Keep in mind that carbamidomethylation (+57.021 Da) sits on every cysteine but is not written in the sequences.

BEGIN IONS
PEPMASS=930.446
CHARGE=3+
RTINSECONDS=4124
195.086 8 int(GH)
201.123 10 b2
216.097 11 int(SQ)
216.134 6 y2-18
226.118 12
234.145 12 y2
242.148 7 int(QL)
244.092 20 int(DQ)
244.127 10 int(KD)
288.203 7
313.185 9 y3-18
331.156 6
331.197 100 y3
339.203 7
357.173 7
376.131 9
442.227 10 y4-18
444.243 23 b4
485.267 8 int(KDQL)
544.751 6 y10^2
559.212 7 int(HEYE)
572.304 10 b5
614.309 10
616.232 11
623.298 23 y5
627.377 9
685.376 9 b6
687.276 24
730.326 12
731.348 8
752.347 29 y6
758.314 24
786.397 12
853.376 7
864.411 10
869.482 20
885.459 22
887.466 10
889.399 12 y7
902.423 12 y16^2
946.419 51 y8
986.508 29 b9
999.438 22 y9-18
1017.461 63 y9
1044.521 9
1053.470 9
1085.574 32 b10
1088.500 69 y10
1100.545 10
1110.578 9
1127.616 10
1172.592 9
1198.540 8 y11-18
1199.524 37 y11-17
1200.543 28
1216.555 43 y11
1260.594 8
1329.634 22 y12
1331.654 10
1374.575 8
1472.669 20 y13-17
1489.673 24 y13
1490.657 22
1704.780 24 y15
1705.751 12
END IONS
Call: TVKDQLETAVSQCIQAAGHEYEPSK
Probability correct: 90%
Also possible: nothing close
PTMs: only the fixed ones
Calculated mass: 2788.3338 Da
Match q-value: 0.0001
Neutral mass: 2788.316 Da
Stretches of unproven order: T1-V2, K3-D4, E7-A9, S11-Q12, Y21-E22, S24-K25

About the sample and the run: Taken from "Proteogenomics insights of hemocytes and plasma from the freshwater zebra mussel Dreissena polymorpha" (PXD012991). The biological source of the sample is Dreissena polymorpha. The peptides result from digestion with trypsin. Instrument used: Q Exactive.